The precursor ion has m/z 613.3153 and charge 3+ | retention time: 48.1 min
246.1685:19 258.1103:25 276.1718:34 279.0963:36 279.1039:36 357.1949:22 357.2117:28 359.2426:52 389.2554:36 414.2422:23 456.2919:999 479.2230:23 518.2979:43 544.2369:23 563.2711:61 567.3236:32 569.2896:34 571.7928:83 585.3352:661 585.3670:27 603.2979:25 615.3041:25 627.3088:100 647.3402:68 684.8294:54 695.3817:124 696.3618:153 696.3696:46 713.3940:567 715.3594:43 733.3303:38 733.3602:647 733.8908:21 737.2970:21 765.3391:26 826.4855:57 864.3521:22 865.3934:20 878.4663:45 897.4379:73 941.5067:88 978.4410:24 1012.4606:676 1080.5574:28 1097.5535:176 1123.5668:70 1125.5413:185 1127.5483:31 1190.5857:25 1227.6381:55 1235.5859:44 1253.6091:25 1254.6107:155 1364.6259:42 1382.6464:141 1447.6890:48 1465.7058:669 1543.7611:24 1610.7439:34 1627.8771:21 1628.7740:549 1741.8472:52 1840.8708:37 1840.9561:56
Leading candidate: FKLEESYDLQEPLAR (99%)
Chemical formula: C83H128N20O27; Explained intensity: 57%; Cleavages seen: 10 of 14; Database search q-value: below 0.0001; Protein: Leukocyte elastase inhibitor (SERPINB1, Q1JPB0); Protein positions: 275-289; Precursor neutral mass: 1836.924 Da; Stretches of unproven order: F1-K2, S6-Y7, L13-R15
Assignments: QE internal 258.1103, b(2) 276.1718, YD internal 279.0963, y(6)(2+) 357.1949, y(3) 359.2426, b(3) 389.2554, y(4) 456.2919, b(4) 518.2979, b(9)(2+) 563.2711, y(5)-H2O 567.3236, y(5) 585.3352, b(10)(2+) 627.3088, b(5) 647.3402, y(6)-H2O 695.3817, y(6)-NH3 696.3696, y(6) 713.3940, y(7) 826.4855, b(7) 897.4379, y(8) 941.5067, b(8) 1012.4606, a(9) 1097.5535, b(9) 1125.5413, b(10)-H2O 1235.5859, b(10) 1253.6091, b(11)-H2O 1364.6259, b(11) 1382.6464

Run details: Sampled organism(s): Bos taurus. The study examines the gut microbiome of a herd of rewilded cattle foraging on forest plants, grasses and seaweeds, using metagenomics, metaproteomics and plant DNA sequencing. Faecal samples from one collection period were analysed by metaproteomics to see which forages are digested and how microbial functions look. The sample: material: feces; setting: rewilded free-ranging herd, forest and coastal foraging; extract: microbial cell protein, in-gel tryptic digest. The digesting enzyme was trypsin. Acquisition instrument: timsTOF Pro.